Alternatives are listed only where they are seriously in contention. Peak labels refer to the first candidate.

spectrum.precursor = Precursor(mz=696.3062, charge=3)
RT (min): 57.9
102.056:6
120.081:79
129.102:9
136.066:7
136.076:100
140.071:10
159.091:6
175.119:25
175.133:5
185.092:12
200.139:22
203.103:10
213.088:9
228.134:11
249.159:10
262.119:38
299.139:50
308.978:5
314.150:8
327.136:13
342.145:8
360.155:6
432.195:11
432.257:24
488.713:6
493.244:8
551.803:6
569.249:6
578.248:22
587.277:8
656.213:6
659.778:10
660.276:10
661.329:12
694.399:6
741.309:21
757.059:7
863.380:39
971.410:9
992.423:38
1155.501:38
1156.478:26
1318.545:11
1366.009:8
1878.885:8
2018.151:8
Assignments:
ion	m/z
y1 +R	175.119
y3 +KE	432.257
y5 +ND	661.329
y7 +SD	863.380
y7(2+)	432.195
y8 +E	992.423
y9 +Y	1155.501
y9(2+)	578.248
y10 +Y	1318.545
y10(2+)	659.778
y11(2+) +Y	741.309
y9-H2O(2+)	569.249
b2-H2O	213.088
b3-H2O	360.155
b5-H2O	587.277
a1	102.056
a2	203.103
NL-CO internal	200.139
NL internal	228.134
FN internal	262.119
YY-CO internal	299.139
YY internal	327.136
immonium F	120.081
immonium Y	136.076
y10(2+) 13C	660.276
Top hit: ETFNLYYYESDNDKER isolated at M+1
Estimated confidence: high
Calculated monoisotopic mass: 2084.8963 Da
Cleavages seen: 8 of 15
Residues whose order the peaks leave open: E1-L5, S10-D11, N12-D13, K14-E15

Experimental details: Origin (species): Homo sapiens. Sample details: material: cerebrospinal fluid; method: label-free nanoLC-MS/MS, Q Exactive DDA Top12. Fragmentation technique: HCD.